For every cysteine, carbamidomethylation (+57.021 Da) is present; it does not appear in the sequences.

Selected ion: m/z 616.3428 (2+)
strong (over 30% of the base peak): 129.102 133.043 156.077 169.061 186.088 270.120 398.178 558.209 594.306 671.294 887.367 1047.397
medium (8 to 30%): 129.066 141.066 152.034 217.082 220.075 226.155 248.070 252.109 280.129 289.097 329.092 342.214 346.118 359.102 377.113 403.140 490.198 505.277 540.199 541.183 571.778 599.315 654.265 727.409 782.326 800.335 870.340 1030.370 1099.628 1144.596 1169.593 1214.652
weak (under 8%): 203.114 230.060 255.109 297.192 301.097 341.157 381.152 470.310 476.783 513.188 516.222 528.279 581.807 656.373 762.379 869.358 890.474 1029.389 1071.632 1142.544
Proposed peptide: KAAAKADAPKFN - high
Mods: none
Elemental formula: C55H90N16O16
Precursor error: -0.8 ppm
Bond coverage: 6 of 11
Protein match: Hyaluronan/mRNA-binding protein domain-containing protein (vig-1, H2KYR1)
Position in protein: 259-270
Observed mass: 1230.671 Da
Marked peaks:
y2	280.129
b4	342.214
b5	470.310
b10++	476.783
y4	505.277
b7	656.373
b8	727.409
y7	762.379
y8	890.474
a11	1071.632
b11	1099.628

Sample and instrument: Species of origin: Caenorhabditis elegans. The study asks whether the disordered C-terminal domain of the synaptonemal complex protein SYP-4 carries phosphorylation sites that regulate meiotic crossovers in C. elegans. HA-tagged SYP-4 was immunoprecipitated from meiotic nuclei of synchronised young adults (three biological replicates; two trypsin-digested, one chymotrypsin-digested) and analysed for phosphosites. There are no treatment or genotype comparisons. Experimental condition: strain: syp-4::ha(ie29); gfp::cosa-1(meIs8); genotype: HA-tagged SYP-4, GFP-tagged COSA-1; material: meiotic nuclei from germline; time: young adult (48 hours after L1); medium: peptone-enriched nematode growth medium with E. coli OP50; treatment: bait: anti-HA antibody (SYP-4::HA); extract: anti-HA immunoprecipitation, in-gel digestion. The peptides result from digestion with chymotrypsin.